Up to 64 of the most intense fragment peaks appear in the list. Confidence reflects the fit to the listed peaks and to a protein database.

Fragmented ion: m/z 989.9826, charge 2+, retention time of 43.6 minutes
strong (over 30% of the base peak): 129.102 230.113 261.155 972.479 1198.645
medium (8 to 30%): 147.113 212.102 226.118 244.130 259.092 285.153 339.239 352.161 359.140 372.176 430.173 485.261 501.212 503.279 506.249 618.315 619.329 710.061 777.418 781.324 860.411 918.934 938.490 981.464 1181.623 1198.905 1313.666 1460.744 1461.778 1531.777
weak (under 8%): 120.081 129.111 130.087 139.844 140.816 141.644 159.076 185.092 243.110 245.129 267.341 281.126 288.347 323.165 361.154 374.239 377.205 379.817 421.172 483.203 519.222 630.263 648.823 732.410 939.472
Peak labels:
- 120.081: Imm-F
- 129.102: y(1)-H2O
- 130.087: y(1)-NH3
- 147.113: y(1)
- 159.076: internal AS
- 212.102: b(3)-H2O
- 230.113: b(3)
- 243.110: internal NQ
- 244.130: y(2)-NH3
- 261.155: y(2)
- 339.239: internal PLK
- 361.154: b(4)
- 374.239: y(3)
- 421.172: internal SAFD
- 430.173: b(5)-H2O
- 501.212: b(6)-H2O
- 503.279: y(4)
- 519.222: b(6)
- 618.315: y(5)
- 648.823: y(11)-NH3++
- 781.324: b(8)
- 860.411: y(7)
- 918.934: y(16)++
- 981.464: prec-NH3++
- 1181.623: y(10)-NH3
- 1198.645: y(10)
- 1313.666: y(11)
- 1460.744: y(12)
- 1531.777: y(13)
ID: AASMSAFDPLKNQDEINK (confidence 99%)
Mods: none
Calculated monoisotopic mass: 1977.9466 Da
Mass error: +2.0 ppm
Intensity explained: 63%
Backbone bonds with an ion: 13 of 17
Protein: Protein TFG (TFG, Q92734)
Species: Homo sapiens
Neutral mass: 1977.951 Da
Order not fixed by the main ion series: P9-K11, N12-Q13

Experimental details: Sample from Homo sapiens. The method of fragmentation was HCD.